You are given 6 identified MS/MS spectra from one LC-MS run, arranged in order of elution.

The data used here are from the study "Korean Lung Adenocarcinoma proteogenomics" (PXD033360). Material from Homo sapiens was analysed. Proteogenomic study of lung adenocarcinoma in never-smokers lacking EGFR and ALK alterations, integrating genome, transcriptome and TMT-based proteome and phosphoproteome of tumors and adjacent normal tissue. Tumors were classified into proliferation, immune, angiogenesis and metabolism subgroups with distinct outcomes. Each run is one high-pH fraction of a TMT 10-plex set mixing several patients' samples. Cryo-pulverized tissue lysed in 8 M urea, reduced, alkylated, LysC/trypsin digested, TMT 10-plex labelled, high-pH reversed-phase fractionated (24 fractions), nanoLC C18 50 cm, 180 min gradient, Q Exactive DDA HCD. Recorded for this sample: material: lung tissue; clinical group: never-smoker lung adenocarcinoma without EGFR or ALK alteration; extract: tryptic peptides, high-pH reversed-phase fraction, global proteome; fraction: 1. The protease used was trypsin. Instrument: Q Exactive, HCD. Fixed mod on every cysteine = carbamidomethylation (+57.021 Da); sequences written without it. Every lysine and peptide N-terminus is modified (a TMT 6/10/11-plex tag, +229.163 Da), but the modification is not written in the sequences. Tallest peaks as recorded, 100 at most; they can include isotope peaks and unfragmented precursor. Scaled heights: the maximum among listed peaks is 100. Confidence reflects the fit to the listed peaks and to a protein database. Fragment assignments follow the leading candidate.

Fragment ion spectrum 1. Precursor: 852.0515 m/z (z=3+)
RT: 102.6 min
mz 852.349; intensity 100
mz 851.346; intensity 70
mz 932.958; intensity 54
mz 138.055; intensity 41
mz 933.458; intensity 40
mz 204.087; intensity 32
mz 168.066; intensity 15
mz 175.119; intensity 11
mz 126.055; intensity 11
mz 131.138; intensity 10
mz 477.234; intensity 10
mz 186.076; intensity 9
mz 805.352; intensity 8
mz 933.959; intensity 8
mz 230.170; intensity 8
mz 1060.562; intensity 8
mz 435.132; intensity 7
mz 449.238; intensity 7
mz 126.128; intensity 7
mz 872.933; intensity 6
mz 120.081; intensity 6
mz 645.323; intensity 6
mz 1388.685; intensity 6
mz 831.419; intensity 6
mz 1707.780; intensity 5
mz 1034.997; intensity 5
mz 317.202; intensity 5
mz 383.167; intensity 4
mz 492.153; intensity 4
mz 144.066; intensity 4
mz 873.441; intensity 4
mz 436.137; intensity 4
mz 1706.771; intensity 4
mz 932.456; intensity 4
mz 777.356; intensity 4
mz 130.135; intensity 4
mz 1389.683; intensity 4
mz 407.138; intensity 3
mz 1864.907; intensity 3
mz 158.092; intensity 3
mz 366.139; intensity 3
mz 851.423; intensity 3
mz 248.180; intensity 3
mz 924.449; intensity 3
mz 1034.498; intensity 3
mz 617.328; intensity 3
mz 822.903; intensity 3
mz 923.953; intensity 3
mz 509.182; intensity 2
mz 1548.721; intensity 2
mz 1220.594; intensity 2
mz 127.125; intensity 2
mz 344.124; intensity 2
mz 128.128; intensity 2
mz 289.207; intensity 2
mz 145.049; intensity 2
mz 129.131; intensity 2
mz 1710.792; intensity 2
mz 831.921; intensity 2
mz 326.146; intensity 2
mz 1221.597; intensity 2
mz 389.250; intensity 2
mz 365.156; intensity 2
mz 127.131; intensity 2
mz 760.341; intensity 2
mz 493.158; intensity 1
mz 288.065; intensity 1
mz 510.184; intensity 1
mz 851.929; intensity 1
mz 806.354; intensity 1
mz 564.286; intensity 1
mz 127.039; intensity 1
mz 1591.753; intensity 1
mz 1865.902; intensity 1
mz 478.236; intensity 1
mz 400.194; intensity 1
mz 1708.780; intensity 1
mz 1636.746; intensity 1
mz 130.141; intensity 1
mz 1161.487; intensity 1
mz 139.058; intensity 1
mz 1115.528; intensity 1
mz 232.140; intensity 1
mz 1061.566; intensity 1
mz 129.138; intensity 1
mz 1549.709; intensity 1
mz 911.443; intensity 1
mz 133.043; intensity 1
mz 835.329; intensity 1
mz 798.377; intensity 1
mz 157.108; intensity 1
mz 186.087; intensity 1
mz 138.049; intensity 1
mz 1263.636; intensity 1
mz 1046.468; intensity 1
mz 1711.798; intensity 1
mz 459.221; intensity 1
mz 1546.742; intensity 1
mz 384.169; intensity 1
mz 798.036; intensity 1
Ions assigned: 175.119 [y(1)]; 389.250 [y(3)]; 317.202 [b(1)]; 477.234 [b(2)]; 645.323 [b(4)]; 805.352 [b(5)]; 1046.468 [b(8)]; 157.108 [y(1)-H2O]; 158.092 [y(1)-NH3]; 459.221 [b(2)-H2O]; 289.207 [a(1)]; 449.238 [a(2)]; 617.328 [a(4)]; 777.356 [a(5)]; 138.055 [HexNAc fragment oxonium]; 144.066 [HexNAc fragment oxonium]; 168.066 [HexNAc-2H2O oxonium]; 186.076 [HexNAc-H2O oxonium]; 204.087 [HexNAc oxonium]; 366.139 [HexHexNAc oxonium]; 798.036 [Y4+++]; 831.419 [Y0++]; 932.958 [Y1++]; 1034.498 [Y2++]; 1115.528 [Y3++]; 1864.907 [Y1]; 133.043 [C(cam) immonium]; 230.170 [tag ion]; 126.128 [reporter]; 127.125 [reporter]; 127.131 [reporter]; 128.128 [reporter]; 129.131 [reporter]; 129.138 [reporter]; 130.135 [reporter]; 130.141 [reporter]; 131.138 [reporter]; 139.058 [HexNAc fragment oxonium isotope]; 478.236 [b(2) isotope]; 798.377 [Y4+++ isotope]; 806.354 [b(5) isotope]; 831.921 [Y0++ isotope]; 933.458 [Y1++ isotope]; 933.959 [Y1++ 2nd isotope]; 1034.997 [Y2++ isotope]; 1865.902 [Y1 isotope]
Ranking: {"SCPACPGSN(+892.32)ITIR": "probable"}
Matched intensity: 52%; Bonds covered: 7 of 12; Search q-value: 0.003; Taxon: Homo sapiens

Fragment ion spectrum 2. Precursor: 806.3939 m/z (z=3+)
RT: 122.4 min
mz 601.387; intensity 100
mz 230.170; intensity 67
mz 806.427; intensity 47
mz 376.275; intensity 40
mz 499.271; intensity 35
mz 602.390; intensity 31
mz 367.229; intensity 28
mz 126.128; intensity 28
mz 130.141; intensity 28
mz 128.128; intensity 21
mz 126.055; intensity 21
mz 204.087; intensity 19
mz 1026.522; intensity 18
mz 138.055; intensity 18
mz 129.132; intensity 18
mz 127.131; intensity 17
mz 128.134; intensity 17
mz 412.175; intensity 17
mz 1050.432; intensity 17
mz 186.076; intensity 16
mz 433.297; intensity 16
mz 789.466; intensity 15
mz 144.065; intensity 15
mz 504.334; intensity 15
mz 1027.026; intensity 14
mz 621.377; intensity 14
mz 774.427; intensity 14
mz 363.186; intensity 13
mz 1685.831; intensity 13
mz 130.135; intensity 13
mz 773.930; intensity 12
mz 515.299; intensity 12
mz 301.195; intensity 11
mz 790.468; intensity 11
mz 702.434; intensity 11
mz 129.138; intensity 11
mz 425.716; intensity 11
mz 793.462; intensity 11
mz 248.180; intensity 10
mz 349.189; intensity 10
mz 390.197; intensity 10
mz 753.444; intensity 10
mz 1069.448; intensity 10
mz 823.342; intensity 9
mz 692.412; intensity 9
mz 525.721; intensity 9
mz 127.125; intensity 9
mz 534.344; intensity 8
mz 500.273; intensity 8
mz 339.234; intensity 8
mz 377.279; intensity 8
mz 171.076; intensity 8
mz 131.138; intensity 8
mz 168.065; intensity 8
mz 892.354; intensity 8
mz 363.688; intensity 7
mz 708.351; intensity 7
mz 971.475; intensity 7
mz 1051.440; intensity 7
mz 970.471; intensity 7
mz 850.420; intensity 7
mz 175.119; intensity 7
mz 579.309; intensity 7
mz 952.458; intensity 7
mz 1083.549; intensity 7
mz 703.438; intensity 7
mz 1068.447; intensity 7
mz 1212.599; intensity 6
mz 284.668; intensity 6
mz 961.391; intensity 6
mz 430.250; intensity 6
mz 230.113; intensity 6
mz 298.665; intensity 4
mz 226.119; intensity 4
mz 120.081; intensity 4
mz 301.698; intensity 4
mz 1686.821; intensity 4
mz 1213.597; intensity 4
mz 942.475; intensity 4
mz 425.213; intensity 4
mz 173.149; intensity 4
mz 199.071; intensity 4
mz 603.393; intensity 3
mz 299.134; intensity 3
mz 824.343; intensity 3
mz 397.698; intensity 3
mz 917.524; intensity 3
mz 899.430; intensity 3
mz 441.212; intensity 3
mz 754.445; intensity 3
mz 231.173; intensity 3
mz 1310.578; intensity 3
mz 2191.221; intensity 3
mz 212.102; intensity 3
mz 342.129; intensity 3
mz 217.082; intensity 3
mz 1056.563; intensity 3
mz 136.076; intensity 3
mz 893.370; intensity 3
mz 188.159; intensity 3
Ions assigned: 376.275 [y(1)]; 433.297 [y(2)]; 534.344 [y(3)]; 621.377 [y(4)]; 692.412 [y(5)]; 793.462 [y(6)]; 1685.831 [y(14)]; 367.229 [b(1)]; 579.309 [b(3)]; 708.351 [b(4)]; 390.197 [b(5)++]; 850.420 [b(6)]; 425.716 [b(6)++]; 339.234 [a(1)]; 138.055 [HexNAc fragment oxonium]; 144.065 [HexNAc fragment oxonium]; 168.065 [HexNAc-2H2O oxonium]; 186.076 [HexNAc-H2O oxonium]; 204.087 [HexNAc oxonium]; 1026.522 [Y0++]; 342.129 [internal PDE]; 120.081 [F immonium]; 230.170 [tag ion]; 126.128 [reporter]; 127.125 [reporter]; 127.131 [reporter]; 128.128 [reporter]; 128.134 [reporter]; 129.132 [reporter]; 129.138 [reporter]; 130.135 [reporter]; 130.141 [reporter]; 131.138 [reporter]; 231.173 [tag ion isotope]; 377.279 [y(1) isotope]; 1027.026 [Y0++ isotope]; 1686.821 [y(14) isotope]
Ranking: {"HPDEAAFFDTASTGK + O-linked sugar of composition HexNAc1Hex1 (+365.132 Da) (site open)": "probable"}

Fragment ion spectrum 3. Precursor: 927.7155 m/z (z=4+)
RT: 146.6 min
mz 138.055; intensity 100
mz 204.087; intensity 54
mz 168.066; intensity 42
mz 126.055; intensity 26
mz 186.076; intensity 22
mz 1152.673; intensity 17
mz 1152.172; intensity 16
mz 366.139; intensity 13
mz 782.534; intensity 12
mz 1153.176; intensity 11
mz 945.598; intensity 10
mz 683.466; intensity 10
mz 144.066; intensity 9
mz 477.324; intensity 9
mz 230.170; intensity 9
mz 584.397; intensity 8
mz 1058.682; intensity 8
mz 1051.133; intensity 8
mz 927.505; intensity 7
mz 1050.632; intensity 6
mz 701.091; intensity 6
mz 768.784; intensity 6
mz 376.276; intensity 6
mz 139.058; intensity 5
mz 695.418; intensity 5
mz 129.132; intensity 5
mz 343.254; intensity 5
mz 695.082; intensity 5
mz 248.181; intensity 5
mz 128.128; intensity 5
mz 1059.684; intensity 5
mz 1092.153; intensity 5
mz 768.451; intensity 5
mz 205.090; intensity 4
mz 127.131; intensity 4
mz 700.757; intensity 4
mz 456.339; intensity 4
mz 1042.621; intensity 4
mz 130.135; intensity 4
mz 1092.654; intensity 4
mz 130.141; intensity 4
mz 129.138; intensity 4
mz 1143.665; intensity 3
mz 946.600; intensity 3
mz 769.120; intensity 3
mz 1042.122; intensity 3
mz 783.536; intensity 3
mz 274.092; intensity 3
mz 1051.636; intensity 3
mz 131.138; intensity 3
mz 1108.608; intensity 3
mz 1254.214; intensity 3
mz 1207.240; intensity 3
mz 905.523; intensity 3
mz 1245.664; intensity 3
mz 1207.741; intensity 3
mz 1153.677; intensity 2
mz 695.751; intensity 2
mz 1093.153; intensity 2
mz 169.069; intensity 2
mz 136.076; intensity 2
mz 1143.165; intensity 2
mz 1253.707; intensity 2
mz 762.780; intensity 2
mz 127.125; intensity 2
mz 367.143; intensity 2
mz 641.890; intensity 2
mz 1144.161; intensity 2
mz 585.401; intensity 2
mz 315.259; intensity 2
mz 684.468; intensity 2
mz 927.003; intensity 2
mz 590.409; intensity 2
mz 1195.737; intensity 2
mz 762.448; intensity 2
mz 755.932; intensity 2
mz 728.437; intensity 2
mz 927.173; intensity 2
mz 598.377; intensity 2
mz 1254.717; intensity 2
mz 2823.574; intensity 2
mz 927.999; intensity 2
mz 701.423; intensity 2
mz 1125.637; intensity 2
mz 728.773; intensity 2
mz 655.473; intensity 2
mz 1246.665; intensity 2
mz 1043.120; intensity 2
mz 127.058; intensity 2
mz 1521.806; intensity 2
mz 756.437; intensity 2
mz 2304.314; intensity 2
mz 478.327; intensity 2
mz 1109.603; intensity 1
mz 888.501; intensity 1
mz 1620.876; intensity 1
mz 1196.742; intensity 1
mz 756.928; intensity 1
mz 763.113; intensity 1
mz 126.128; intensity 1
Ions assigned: 376.276 [y(1)]; 477.324 [y(2)]; 590.409 [y(3)]; 905.523 [y(6)]; 343.254 [b(1)]; 456.339 [b(2)]; 584.397 [b(3)]; 683.466 [b(4)]; 782.534 [b(5)]; 945.598 [b(6)]; 1058.682 [b(7)]; 1195.737 [b(8)]; 598.377 [b(8)++]; 641.890 [b(9)++]; 755.932 [b(11)++]; 888.501 [y(6)-NH3]; 315.259 [a(1)]; 655.473 [a(4)]; 138.055 [HexNAc fragment oxonium]; 144.066 [HexNAc fragment oxonium]; 168.066 [HexNAc-2H2O oxonium]; 186.076 [HexNAc-H2O oxonium]; 204.087 [HexNAc oxonium]; 366.139 [HexHexNAc oxonium]; 700.757 [Y0+++]; 768.451 [Y1+++]; 1050.632 [Y0++]; 1152.172 [Y1++]; 1253.707 [Y2++]; 136.076 [Y immonium]; 230.170 [tag ion]; 126.128 [reporter]; 127.125 [reporter]; 127.131 [reporter]; 128.128 [reporter]; 129.132 [reporter]; 129.138 [reporter]; 130.135 [reporter]; 130.141 [reporter]; 131.138 [reporter]; 139.058 [HexNAc fragment oxonium isotope]; 169.069 [HexNAc-2H2O oxonium isotope]; 205.090 [HexNAc oxonium isotope]; 367.143 [HexHexNAc oxonium isotope]; 478.327 [y(2) isotope]; 585.401 [b(3) isotope]; 684.468 [b(4) isotope]; 701.091 [Y0+++ isotope]; 701.423 [Y0+++ 2nd isotope]; 756.437 [b(11)++ isotope]; 768.784 [Y1+++ isotope]; 769.120 [Y1+++ 2nd isotope]; 783.536 [b(5) isotope]; 946.600 [b(6) isotope]; 1051.133 [Y0++ isotope]; 1051.636 [Y0++ 2nd isotope]; 1059.684 [b(7) isotope]; 1152.673 [Y1++ isotope]; 1153.176 [Y1++ 2nd isotope]; 1153.677 [Y1++ 3rd isotope]; 1196.742 [b(8) isotope]; 1254.214 [Y2++ isotope]; 1254.717 [Y2++ 2nd isotope]
Ranking: {"LLQVVYLHSNNITK carrying about 1607 Da of N-glycan of unsettled composition, taking the precursor as the M+1 isotope peak": "probable"}

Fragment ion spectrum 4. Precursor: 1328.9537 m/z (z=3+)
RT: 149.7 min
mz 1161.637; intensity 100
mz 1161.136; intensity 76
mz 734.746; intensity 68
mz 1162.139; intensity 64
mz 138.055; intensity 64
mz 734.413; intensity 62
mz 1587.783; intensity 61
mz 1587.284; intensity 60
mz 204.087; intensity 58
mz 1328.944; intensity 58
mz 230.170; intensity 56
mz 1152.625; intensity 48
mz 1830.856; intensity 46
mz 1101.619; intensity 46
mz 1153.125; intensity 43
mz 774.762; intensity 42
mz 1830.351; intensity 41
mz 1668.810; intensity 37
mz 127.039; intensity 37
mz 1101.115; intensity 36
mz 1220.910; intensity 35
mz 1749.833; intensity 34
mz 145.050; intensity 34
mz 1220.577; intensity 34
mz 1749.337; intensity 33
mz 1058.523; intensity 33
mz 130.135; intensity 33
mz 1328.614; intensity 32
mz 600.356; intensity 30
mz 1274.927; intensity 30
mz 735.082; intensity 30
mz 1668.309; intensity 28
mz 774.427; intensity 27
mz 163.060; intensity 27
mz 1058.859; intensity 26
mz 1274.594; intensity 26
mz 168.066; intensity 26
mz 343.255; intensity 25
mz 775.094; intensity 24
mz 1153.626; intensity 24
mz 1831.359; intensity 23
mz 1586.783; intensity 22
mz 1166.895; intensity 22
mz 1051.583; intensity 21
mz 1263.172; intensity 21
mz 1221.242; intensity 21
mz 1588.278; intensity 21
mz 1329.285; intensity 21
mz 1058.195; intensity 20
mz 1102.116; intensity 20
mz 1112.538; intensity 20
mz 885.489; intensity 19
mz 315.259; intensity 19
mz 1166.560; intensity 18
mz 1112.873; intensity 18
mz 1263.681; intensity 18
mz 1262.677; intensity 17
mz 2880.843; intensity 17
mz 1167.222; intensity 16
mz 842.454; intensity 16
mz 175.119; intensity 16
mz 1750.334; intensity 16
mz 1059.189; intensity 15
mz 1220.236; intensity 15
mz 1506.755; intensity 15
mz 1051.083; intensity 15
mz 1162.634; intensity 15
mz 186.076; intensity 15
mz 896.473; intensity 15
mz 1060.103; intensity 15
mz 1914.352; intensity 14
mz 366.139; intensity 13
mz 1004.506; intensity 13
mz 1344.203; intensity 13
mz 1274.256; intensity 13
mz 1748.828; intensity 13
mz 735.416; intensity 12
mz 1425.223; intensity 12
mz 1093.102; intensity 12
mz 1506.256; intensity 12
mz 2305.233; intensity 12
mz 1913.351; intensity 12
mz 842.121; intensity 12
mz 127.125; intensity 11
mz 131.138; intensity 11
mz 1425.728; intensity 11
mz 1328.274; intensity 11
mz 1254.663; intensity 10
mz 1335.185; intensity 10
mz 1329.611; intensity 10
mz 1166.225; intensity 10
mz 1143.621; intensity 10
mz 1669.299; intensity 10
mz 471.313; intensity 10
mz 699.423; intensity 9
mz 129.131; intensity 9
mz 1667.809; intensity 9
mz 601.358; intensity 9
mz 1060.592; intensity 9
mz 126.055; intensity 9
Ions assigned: 175.119 [y(1)]; 343.255 [b(1)]; 471.313 [b(2)]; 600.356 [b(3)]; 699.423 [b(4)]; 885.489 [b(6)]; 315.259 [a(1)]; 138.055 [HexNAc fragment oxonium]; 168.066 [HexNAc-2H2O oxonium]; 186.076 [HexNAc-H2O oxonium]; 204.087 [HexNAc oxonium]; 366.139 [HexHexNAc oxonium]; 842.121 [Y2+++]; 1161.136 [Y1++]; 1262.677 [Y2++]; 230.170 [tag ion]; 127.125 [reporter]; 129.131 [reporter]; 130.135 [reporter]; 131.138 [reporter]; 601.358 [b(3) isotope]; 842.454 [Y2+++ isotope]; 1161.637 [Y1++ isotope]; 1162.139 [Y1++ 2nd isotope]; 1162.634 [Y1++ 3rd isotope]; 1263.172 [Y2++ isotope]; 1263.681 [Y2++ 2nd isotope]
Ranking: {"IQEVGEITNLRVNFTR carrying about 1867 Da of N-glycan of unsettled composition": "probable"}

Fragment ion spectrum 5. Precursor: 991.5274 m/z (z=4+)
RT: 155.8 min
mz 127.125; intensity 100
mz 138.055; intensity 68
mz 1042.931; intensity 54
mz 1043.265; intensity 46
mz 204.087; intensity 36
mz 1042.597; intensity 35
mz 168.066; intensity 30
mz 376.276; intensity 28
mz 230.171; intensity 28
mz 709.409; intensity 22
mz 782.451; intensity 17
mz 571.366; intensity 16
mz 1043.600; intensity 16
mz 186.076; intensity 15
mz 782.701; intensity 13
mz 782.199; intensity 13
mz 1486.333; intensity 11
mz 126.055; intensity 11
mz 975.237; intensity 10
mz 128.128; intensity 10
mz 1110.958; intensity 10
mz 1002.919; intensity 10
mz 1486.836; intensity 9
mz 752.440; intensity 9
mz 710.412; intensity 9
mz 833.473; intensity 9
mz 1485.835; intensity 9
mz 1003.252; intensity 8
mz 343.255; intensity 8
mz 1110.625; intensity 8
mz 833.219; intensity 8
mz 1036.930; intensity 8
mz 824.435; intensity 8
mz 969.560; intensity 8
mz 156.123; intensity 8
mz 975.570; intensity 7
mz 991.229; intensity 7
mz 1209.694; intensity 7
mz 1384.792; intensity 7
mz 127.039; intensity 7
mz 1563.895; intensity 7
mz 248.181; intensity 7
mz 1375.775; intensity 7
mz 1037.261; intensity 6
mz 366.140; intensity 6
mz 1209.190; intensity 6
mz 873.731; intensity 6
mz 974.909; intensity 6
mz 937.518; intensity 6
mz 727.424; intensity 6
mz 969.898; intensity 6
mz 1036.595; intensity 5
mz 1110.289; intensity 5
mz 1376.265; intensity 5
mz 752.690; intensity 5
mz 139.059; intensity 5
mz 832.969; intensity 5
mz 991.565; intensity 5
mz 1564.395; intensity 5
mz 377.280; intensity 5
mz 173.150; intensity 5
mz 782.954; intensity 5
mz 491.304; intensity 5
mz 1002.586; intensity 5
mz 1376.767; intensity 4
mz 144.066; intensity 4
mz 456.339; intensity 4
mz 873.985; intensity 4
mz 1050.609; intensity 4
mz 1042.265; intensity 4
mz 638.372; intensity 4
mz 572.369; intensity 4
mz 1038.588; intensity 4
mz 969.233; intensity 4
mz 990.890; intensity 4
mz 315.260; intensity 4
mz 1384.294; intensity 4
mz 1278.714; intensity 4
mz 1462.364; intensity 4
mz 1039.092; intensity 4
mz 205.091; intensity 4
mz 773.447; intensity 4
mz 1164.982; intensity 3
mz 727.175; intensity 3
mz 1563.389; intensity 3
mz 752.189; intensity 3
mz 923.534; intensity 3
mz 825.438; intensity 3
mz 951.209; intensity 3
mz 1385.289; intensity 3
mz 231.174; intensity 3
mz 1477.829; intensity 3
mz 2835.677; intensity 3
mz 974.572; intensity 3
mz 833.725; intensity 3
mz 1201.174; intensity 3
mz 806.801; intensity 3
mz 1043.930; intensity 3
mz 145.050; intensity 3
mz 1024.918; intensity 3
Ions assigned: 376.276 [y(1)]; 491.304 [y(2)]; 638.372 [y(3)]; 709.409 [y(4)]; 824.435 [y(5)]; 937.518 [y(6)]; 1050.609 [y(7)]; 833.473 [y(10)++]; 343.255 [b(1)]; 456.339 [b(2)]; 571.366 [b(3)]; 315.260 [a(1)]; 138.055 [HexNAc fragment oxonium]; 144.066 [HexNAc fragment oxonium]; 168.066 [HexNAc-2H2O oxonium]; 186.076 [HexNAc-H2O oxonium]; 204.087 [HexNAc oxonium]; 366.140 [HexHexNAc oxonium]; 782.199 [Y1++++]; 832.969 [Y2++++]; 974.909 [Y0+++]; 1042.597 [Y1+++]; 1110.289 [Y2+++]; 1563.389 [Y1++]; 230.171 [tag ion]; 127.125 [reporter]; 128.128 [reporter]; 139.059 [HexNAc fragment oxonium isotope]; 205.091 [HexNAc oxonium isotope]; 231.174 [tag ion isotope]; 377.280 [y(1) isotope]; 572.369 [b(3) isotope]; 710.412 [y(4) isotope]; 782.451 [Y1++++ isotope]; 782.701 [Y1++++ 2nd isotope]; 782.954 [Y1++++ 3rd isotope]; 825.438 [y(5) isotope]; 833.219 [Y2++++ isotope]; 975.237 [Y0+++ isotope]; 975.570 [Y0+++ 2nd isotope]; 1042.931 [Y1+++ isotope]; 1043.265 [Y1+++ 2nd isotope]; 1043.600 [Y1+++ 3rd isotope]; 1110.625 [Y2+++ isotope]; 1110.958 [Y2+++ 2nd isotope]; 1563.895 [Y1++ isotope]; 1564.395 [Y1++ 2nd isotope]
Ranking: {"LIDNNKTEKEILDAFDK, glycosylated (about 1038 Da of glycan, composition uncertain), taking the precursor as the M+2 isotope peak": "probable"}

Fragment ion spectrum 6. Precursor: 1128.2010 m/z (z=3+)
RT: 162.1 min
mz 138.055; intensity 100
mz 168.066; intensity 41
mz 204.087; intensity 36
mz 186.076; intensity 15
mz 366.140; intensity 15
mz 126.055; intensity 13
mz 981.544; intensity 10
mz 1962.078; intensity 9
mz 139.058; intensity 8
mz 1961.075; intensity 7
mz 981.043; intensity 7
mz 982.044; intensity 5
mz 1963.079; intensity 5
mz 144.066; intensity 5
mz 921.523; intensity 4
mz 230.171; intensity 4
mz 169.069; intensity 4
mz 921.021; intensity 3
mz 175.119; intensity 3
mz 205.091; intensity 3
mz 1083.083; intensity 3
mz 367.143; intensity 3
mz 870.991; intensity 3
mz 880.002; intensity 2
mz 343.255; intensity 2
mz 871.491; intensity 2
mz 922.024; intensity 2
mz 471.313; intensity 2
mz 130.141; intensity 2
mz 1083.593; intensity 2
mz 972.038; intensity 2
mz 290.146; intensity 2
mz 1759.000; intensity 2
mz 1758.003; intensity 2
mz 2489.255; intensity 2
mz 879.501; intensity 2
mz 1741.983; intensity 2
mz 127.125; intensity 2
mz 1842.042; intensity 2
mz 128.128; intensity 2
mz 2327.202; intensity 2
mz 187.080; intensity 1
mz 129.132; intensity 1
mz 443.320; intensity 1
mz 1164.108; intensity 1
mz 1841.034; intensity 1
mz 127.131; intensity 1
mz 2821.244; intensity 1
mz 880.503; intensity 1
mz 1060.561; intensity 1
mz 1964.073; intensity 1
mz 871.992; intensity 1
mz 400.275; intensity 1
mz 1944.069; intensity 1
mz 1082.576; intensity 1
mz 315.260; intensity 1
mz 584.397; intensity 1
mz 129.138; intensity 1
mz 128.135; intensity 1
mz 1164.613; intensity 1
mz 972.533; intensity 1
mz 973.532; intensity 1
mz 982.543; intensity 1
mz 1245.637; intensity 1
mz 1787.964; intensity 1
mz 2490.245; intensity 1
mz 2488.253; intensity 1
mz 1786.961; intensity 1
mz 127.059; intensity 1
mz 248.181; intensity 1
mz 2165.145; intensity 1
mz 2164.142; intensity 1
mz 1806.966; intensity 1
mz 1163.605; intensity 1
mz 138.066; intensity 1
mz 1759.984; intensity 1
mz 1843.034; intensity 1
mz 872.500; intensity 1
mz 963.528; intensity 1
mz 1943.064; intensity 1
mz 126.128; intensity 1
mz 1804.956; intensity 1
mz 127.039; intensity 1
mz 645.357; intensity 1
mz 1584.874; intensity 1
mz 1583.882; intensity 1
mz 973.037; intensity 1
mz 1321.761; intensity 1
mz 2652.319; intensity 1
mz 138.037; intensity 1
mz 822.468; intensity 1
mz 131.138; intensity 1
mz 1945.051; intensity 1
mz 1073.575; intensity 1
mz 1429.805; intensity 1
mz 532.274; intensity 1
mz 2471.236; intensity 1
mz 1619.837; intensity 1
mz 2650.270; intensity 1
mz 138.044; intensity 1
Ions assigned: 175.119 [y(1)]; 290.146 [y(2)]; 1060.561 [y(9)]; 343.255 [b(1)]; 400.275 [b(2)]; 471.313 [b(3)]; 584.397 [b(4)]; 315.260 [a(1)]; 443.320 [a(3)]; 138.055 [HexNAc fragment oxonium]; 144.066 [HexNAc fragment oxonium]; 168.066 [HexNAc-2H2O oxonium]; 186.076 [HexNAc-H2O oxonium]; 204.087 [HexNAc oxonium]; 366.140 [HexHexNAc oxonium]; 879.501 [Y0++]; 981.043 [Y1++]; 1082.576 [Y2++]; 1758.003 [Y0]; 1961.075 [Y1]; 230.171 [tag ion]; 126.128 [reporter]; 127.125 [reporter]; 127.131 [reporter]; 128.128 [reporter]; 128.135 [reporter]; 129.132 [reporter]; 129.138 [reporter]; 130.141 [reporter]; 131.138 [reporter]; 139.058 [HexNAc fragment oxonium isotope]; 169.069 [HexNAc-2H2O oxonium isotope]; 187.080 [HexNAc-H2O oxonium isotope]; 205.091 [HexNAc oxonium isotope]; 367.143 [HexHexNAc oxonium isotope]; 880.002 [Y0++ isotope]; 880.503 [Y0++ 2nd isotope]; 981.544 [Y1++ isotope]; 982.044 [Y1++ 2nd isotope]; 982.543 [Y1++ 3rd isotope]; 1083.083 [Y2++ isotope]; 1083.593 [Y2++ 2nd isotope]; 1759.000 [Y0 isotope]; 1962.078 [Y1 isotope]; 1963.079 [Y1 2nd isotope]; 1964.073 [Y1 3rd isotope]
Ranking: {"LGALN(+1622.58)SSLQLLEDR at M+2": "probable"}
Matched intensity: 83%; Bonds covered: 7 of 13; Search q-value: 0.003; Taxon: Homo sapiens